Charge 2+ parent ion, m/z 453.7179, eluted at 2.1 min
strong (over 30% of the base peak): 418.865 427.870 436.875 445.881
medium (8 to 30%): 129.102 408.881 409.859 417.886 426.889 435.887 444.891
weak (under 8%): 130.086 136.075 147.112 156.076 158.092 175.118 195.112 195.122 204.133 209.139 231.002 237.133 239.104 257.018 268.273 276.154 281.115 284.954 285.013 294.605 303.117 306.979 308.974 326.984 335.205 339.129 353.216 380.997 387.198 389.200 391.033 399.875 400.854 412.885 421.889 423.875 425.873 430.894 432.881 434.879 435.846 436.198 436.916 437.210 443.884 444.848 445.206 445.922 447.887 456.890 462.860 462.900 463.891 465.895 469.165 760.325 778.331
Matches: unknown
Measured neutral mass: 905.421 Da

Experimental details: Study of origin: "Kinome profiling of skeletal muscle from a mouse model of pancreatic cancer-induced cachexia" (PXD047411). The biological material was derived from Mus musculus. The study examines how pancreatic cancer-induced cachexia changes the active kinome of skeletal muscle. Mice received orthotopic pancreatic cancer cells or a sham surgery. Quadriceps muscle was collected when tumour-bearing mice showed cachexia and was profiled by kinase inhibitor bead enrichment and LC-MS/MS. Digested with trypsin. Run on Q Exactive HF, fragmented with HCD.